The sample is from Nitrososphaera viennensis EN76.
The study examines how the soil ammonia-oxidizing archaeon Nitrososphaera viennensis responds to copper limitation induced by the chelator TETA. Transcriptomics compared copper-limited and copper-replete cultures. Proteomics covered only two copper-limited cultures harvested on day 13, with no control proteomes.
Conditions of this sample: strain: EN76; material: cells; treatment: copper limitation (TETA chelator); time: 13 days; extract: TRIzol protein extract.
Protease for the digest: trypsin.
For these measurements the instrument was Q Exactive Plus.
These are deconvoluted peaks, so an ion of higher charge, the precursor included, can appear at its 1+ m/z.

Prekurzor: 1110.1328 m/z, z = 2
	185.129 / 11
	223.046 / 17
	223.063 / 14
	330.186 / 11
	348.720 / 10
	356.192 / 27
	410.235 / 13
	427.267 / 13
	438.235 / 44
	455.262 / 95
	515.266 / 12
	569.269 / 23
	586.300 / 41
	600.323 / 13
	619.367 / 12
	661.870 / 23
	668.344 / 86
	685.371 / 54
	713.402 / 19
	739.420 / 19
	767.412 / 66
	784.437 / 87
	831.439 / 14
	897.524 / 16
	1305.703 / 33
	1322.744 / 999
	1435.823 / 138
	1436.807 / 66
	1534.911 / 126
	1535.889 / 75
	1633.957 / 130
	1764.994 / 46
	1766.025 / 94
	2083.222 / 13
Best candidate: ALGNVMVVIPPLAIGRNDLEK
Match probability: 90%
Molecular formula: C99H171N27O28S | Cleavages seen: 8 of 20 | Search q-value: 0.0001 | Source protein: Adenosylmethionine-8-amino-7-oxononanoate aminotransferase (bioA, A0A060HGF1) | Protein positions: 421-441 | Taxon: Nitrososphaera viennensis | Measured neutral mass: 2218.251 Da | Residues whose order the peaks leave open: A1-L2, G3-N4, P10-I14, G15-K21
Interpreted peaks:
- y12, 1322.744
- y13, 1435.823
- y15, 1633.957
- y14, 1534.911
- b5, 455.262
- b8, 784.437
- b7-NH3, 668.344
- b8-NH3, 767.412
- b7, 685.371
- y16, 1764.994
- b5-NH3, 438.235
- b6, 586.300
- y12-NH3, 1305.703
- b4, 356.192
- b6-NH3, 569.269
- y12++, 661.870
- b9, 897.524
- y7, 831.439
- a5, 427.267
- b2, 185.129
- internal VMV, 330.186